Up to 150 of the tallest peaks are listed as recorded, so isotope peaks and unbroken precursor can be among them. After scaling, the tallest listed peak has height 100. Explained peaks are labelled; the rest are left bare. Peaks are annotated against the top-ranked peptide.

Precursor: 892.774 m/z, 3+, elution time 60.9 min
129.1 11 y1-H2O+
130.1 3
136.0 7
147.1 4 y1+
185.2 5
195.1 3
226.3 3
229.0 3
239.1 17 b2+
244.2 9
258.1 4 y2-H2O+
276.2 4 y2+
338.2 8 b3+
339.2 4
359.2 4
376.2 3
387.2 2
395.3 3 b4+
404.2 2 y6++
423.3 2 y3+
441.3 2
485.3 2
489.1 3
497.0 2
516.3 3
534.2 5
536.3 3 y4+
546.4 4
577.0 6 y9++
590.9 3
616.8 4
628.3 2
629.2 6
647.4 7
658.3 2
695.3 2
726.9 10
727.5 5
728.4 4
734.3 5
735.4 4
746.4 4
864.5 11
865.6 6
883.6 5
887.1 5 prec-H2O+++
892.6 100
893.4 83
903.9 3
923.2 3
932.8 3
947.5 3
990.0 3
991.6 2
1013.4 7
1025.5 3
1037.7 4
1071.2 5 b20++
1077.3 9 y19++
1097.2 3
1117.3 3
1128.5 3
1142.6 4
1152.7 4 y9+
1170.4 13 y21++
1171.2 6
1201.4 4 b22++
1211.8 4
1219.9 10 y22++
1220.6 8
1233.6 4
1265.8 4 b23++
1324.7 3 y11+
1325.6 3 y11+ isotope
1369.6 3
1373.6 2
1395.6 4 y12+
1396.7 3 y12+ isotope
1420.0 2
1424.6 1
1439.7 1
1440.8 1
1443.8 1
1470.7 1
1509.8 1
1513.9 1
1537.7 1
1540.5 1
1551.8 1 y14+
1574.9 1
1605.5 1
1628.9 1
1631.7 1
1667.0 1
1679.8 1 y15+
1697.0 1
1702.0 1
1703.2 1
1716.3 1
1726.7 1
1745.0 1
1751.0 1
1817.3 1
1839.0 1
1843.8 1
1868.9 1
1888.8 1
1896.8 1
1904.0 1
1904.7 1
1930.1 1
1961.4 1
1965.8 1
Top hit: THVGEKELCQGVAGDTLMRDIFEK [0.99]
PTMs: none
Share of listed intensity explained: 24%
Bonds covered: 14 of 23
Neutral mass: 2675.300 Da

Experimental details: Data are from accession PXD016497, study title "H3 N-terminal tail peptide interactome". Organism of origin: Xenopus laevis. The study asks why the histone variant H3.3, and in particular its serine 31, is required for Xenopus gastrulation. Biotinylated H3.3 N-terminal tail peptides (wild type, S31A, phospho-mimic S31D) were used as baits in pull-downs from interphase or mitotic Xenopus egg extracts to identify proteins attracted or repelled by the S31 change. The digest was prepared with trypsin. Fragmentation by HCD; spectra measured on Orbitrap Fusion. MS2 resolution: low (0.5 m/z tolerance).